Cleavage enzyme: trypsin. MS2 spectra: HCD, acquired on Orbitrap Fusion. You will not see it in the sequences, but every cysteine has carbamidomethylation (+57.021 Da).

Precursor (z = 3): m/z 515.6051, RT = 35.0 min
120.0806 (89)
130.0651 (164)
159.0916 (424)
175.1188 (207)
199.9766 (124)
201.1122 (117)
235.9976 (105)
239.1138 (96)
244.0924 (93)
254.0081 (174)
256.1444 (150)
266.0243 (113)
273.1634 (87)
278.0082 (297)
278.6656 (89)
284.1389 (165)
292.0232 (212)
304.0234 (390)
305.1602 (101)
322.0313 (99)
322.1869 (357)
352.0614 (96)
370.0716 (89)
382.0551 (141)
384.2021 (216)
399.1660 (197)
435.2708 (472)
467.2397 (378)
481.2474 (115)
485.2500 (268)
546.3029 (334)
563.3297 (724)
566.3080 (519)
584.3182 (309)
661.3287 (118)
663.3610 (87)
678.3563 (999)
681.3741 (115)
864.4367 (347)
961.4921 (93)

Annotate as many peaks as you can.
175.1188 = y1 +R, 322.1869 = y2 +F, 435.2708 = y3 +L, 563.3297 = y4 +Q, 678.3563 = y5 +D, 864.4367 = y6 +W, 961.4921 = y7 +P, 481.2474 = y7(2+), 384.2021 = b3 +FVH, 485.2500 = b4 +T, 584.3182 = b5 +V, 681.3741 = b6 +P, 305.1602 = y2-17, 546.3029 = y4-17, 661.3287 = y5-17, 467.2397 = b4-18, 566.3080 = b5-18, 663.3610 = b6-18, 239.1138 = int. HT, 244.0924 = int. DQ, 256.1444 = int. PW-28, 284.1389 = int. PW, 399.1660 = int. PWD, 120.0806 = imm. F, 159.0916 = imm. W

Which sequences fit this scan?
FVHTVPWDQLFR
Probability correct: 0.99